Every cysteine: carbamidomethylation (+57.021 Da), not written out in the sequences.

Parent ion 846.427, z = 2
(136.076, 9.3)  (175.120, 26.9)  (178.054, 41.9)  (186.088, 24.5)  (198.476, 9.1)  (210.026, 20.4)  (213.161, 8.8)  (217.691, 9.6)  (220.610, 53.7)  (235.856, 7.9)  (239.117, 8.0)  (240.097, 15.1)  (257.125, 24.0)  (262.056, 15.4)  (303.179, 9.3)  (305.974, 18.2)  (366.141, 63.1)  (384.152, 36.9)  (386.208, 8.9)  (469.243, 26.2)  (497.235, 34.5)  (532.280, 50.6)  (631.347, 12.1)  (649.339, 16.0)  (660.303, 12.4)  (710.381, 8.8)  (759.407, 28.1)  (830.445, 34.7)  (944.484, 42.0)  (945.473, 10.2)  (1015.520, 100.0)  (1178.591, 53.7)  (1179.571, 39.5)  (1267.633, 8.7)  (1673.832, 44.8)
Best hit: QGASGLYANAQVSAAQR [0.99]
Modifications: none; Explained intensity: 56%; Bond coverage: 11 of 16; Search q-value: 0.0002; Order not shown by the fragments: Q1-G2, S4-L6, S13-A15
Fragment ions: immonium Y (136.076), y1+ (175.120), b2+ (186.088), b3-H2O+ (239.117), b3-NH3+ (240.097), b3+ (257.125), y2+ (303.179), b5-NH3+ (384.152), b6-NH3+ (497.235), y5+ (532.280), y6+ (631.347), b7-NH3+ (660.303), y7+ (759.407), y8+ (830.445), y9+ (944.484), y10+ (1015.520), y11+ (1178.591)

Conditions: Digest: trypsin. Recorded on Orbitrap Fusion. Fragment peaks have been charge-reduced to 1+ wherever their charge could be determined.